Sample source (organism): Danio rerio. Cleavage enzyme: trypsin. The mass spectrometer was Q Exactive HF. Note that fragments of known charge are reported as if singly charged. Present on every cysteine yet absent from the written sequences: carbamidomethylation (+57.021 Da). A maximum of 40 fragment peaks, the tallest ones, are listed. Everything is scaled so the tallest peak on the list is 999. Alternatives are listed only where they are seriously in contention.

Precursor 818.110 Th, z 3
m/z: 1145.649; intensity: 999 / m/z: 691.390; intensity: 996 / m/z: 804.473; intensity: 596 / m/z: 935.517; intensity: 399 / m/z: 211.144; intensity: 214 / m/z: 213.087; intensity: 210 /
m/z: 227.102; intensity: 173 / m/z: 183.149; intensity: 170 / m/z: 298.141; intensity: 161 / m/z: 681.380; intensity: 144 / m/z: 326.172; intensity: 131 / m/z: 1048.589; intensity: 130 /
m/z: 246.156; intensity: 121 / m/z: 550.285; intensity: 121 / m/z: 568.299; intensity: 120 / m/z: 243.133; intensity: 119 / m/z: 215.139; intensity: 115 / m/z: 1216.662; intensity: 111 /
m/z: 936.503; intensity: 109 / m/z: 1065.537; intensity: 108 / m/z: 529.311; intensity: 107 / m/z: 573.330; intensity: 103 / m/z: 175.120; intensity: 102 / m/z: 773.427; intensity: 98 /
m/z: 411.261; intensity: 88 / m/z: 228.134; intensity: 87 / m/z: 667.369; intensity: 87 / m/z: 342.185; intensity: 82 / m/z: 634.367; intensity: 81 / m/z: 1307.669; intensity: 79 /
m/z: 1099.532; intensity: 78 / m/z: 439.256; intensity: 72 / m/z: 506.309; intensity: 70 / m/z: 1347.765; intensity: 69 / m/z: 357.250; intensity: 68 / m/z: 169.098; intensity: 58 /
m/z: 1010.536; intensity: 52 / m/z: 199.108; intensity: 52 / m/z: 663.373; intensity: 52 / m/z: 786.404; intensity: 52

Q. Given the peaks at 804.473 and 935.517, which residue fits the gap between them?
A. The separation is 131.044, consistent with methionine (M) at residue mass 131.040.

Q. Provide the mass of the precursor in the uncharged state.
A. In daltons, 2451.308, from (m/z − 1.00728) × 3.

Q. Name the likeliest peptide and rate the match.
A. {"ELPDLILDTPEAPLMLGQFIAR": "very strong"}

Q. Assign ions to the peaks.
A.
internal AP 169.098
y1 175.120
internal LP-CO 183.149
internal TP 199.108
internal LP 211.144
internal PD 213.087
a2 215.139
internal PE 227.102
b2 243.133
y2 246.156
internal PEA 298.141
internal LPD 326.172
internal PLM 342.185
internal LPDL 439.256
y4 506.309
b5-H2O 550.285
b5 568.299
y10 2+ 573.330
y5 634.367
b6-H2O 663.373
internal PDLILD 667.369
b6 681.380
y6 691.390
y7 804.473
y8 935.517
b9 1010.536
y9 1048.589
y10 1145.649
b12 1307.669

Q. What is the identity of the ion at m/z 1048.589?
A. m/z 1048.589 = y9; the last 9 residues (LMLGQFIAR), charge 1+.